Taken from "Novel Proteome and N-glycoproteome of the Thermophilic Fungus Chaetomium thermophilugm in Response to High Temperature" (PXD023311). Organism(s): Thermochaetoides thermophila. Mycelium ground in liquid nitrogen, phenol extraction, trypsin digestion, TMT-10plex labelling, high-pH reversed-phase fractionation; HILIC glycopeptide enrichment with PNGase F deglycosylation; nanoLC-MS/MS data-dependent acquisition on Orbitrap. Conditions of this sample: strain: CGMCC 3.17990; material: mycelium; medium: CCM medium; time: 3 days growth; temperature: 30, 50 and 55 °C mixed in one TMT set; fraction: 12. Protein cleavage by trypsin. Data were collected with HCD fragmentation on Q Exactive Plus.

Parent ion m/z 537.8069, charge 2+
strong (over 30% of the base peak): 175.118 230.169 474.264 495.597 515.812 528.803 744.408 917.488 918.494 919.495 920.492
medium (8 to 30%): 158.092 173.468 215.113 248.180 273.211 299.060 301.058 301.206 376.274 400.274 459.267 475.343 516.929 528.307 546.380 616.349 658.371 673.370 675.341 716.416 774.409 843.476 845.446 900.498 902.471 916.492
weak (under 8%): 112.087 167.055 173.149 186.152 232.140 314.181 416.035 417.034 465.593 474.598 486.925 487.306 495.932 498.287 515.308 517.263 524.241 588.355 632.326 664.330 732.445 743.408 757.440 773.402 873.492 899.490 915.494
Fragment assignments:
- y1, 175.118
- y2, 232.140
- y5, 459.267
- y7, 675.341
- y8, 774.409
- b1, 301.206
- b2, 400.274
- b3, 487.306
- b4, 616.349
- b5, 673.370
- b6, 744.408
- b7, 843.476
- b8, 900.498
- y1-NH3, 158.092
- y2-NH3, 215.113
- y3-NH3, 314.181
- a1, 273.211
- a4, 588.355
- a6, 716.416
- parent-H2O²⁺, 528.803
- R-NH3 immonium, 112.087
- whole tag, 230.169
Assignment: (+229.16)-AVSEGAVGR
Probability correct: 99%
Mods: a TMT 6/10/11-plex tag on the N-terminus
Precursor mass error: -3.7 ppm
Cleavages seen: 8 of 8